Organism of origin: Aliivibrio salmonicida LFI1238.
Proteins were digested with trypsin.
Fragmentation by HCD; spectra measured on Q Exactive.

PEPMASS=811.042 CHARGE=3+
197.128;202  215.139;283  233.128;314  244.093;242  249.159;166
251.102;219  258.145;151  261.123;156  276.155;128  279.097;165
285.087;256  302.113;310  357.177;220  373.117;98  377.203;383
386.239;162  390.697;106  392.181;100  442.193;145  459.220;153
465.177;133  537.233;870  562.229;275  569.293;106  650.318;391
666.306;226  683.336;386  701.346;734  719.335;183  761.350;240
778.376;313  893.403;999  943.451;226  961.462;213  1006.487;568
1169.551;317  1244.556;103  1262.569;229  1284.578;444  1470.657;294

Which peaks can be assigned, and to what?
m/z 215.139: a(2)
m/z 233.128: internal PY-CO
m/z 244.093: internal DQ
m/z 251.102: internal DY-CO
m/z 258.145: y(2)-H2O
m/z 261.123: internal PY
m/z 276.155: y(2)
m/z 279.097: internal DY
m/z 302.113: internal WD
m/z 357.177: internal LDQ
m/z 377.203: y(3)
m/z 390.697: b(7)-H2O^2
m/z 392.181: internal DYL
m/z 459.220: internal KTDN
m/z 465.177: internal YWD
m/z 537.233: y(4)
m/z 562.229: internal PYWD
m/z 569.293: b(5)-H2O
m/z 650.318: y(5)
m/z 683.336: b(6)-H2O
m/z 701.346: b(6)
m/z 761.350: y(6)-NH3
m/z 778.376: y(6)
m/z 893.403: y(7)
m/z 943.451: b(8)-H2O
m/z 961.462: b(8)
m/z 1006.487: y(8)
m/z 1169.551: y(9)
m/z 1244.556: b(10)-H2O
m/z 1262.569: b(10)
m/z 1284.578: y(10)
m/z 1470.657: y(11)

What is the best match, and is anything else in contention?
EIKTDNPYWDYLDQIC(cam)TEK
Match confidence: 99%

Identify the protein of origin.
Exported protein (VSAL_II0968, B6ESN1), residues 31 to 49.

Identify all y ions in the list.
y2, y3, y4, y5, y6, y7, y8, y9, y10 and y11.

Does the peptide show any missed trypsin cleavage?
Missed sites: 1, after K3.

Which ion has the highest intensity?
At m/z 893.403: y(7), corresponding to the last 7 residues (DQICTEK), charge 1+.